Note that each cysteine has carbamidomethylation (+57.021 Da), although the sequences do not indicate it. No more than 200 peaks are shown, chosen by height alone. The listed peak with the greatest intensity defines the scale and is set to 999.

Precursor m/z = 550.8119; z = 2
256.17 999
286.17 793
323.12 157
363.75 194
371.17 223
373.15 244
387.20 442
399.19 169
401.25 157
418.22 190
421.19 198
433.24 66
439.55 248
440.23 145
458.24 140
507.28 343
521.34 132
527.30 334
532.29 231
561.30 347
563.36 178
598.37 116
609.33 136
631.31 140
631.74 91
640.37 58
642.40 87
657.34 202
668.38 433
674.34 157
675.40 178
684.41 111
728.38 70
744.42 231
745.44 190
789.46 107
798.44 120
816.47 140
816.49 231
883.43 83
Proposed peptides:
* LAAMAPLFPIG 99%
Modified residues: none
Monoisotopic mass: 1099.6100 Da
Matched intensity: 34%
Backbone bonds with an ion: 5 of 10
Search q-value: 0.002
Species: Caulobacter vibrioides
Precursor neutral mass: 1099.609 Da
Order taken from the database: L1-A3, P6-L7, P9-G11
Interpreted peaks:
- 256.17: b3
- 286.17: y3
- 387.20: b4
- 433.24: y4
- 440.23: b5-H2O
- 458.24: b5
- 668.38: b7

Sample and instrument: Organism of origin: Caulobacter vibrioides NA1000. The sample: strain: NA1000; medium: PYE. Proteolytic enzyme: trypsin. The data come from timsTOF Pro.